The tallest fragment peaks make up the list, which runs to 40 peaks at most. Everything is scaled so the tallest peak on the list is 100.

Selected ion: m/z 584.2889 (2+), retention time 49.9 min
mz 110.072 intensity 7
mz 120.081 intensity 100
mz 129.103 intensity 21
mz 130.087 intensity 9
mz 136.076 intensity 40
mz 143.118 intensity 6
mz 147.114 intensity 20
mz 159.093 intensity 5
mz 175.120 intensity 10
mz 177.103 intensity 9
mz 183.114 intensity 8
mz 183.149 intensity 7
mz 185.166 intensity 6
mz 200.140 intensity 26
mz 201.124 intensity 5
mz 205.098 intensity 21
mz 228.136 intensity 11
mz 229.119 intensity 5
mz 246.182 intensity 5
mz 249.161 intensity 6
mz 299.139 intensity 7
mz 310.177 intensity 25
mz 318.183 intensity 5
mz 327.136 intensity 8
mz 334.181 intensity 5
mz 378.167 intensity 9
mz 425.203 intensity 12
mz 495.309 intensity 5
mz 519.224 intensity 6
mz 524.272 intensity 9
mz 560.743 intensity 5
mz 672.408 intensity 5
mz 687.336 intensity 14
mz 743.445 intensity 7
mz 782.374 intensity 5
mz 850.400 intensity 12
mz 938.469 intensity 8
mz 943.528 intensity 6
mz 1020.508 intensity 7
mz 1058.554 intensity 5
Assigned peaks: y1 147.114; y2 310.177; y3 425.203; y4 524.272; y5 687.336; y6 850.400; y8 1020.508; b2 205.098; b3 318.183; y1-H2O 129.103; y1-NH3 130.087; a2 177.103; internal YY-CO 299.139; internal YY 327.136; internal YVD 378.167; Imm-F 120.081; Imm-Y 136.076
Rank 1: FGLYYVDYK
Assignment confidence: confident
Chemical formula: C59H78N10O15 | Calculated mass: 1166.5648 Da | Precursor mass error: -1.3 ppm | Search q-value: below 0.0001 | Observed mass: 1166.563 Da

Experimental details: Protease: trypsin. Fragmented by HCD.